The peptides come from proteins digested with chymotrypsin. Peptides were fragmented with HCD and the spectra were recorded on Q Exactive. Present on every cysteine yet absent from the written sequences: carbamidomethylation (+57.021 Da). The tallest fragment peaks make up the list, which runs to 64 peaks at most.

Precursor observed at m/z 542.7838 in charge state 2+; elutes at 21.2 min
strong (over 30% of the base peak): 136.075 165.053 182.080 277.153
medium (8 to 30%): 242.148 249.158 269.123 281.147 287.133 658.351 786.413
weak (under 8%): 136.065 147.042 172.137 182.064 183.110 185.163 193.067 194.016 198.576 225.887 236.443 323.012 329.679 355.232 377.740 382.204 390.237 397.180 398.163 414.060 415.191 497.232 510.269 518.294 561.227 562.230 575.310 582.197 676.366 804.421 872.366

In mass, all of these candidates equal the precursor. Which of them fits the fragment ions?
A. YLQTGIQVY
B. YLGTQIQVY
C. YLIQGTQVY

Best fit: C

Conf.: confident, 99%
Peak identities: 136.08 (Y immonium) | 182.08 (y1+) | 242.15 (int. IQ) | 249.16 (a2+) | 269.12 (int. QGT-H2O) | 277.15 (b2+) | 281.15 (y2+) | 287.13 (int. QGT) | 355.23 (int. LIQ) | 390.24 (b3+) | 415.19 (int. QGTQ) | 518.29 (b4+) | 575.31 (b5+) | 658.35 (b6-H2O+) | 676.37 (b6+) | 786.41 (b7-H2O+) | 804.42 (b7+)